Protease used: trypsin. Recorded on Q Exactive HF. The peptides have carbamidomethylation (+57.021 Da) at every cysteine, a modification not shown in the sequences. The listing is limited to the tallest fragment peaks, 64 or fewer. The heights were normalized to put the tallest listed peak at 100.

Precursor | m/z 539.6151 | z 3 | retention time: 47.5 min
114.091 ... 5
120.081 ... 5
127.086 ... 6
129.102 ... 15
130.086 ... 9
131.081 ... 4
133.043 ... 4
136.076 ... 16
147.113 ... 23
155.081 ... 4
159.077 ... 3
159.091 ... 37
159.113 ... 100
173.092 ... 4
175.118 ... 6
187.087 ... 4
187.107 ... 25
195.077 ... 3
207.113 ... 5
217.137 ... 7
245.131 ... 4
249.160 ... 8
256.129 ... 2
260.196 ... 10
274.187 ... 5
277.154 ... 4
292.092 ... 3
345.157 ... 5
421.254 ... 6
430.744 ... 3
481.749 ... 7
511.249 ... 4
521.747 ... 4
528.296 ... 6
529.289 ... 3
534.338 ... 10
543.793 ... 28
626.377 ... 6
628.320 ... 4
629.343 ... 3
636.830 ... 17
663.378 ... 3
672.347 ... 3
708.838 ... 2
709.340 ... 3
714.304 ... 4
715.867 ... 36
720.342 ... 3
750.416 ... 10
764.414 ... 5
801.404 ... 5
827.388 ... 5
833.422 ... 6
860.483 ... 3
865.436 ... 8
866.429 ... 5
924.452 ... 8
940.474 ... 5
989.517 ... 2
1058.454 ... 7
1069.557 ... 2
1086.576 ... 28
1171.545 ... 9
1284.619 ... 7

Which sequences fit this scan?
{"SVSAWPESRDEIIK": "very strong, 99%"}

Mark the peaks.
129.102 y1-H2O
130.086 y1-NH3
131.081 int(SA-CO)
147.113 y1
159.077 int(SA)
159.091 immonium W
159.113 a2
187.107 b2
256.129 b3-H2O
260.196 y2
345.157 int(SAW)
430.744 y7++
543.793 y9++
636.830 y10++
672.347 y11++
714.304 int(PESRDE)
715.867 y12++
860.483 y7
989.517 y8
1069.557 y9-NH3
1086.576 y9

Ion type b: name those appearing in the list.
b2.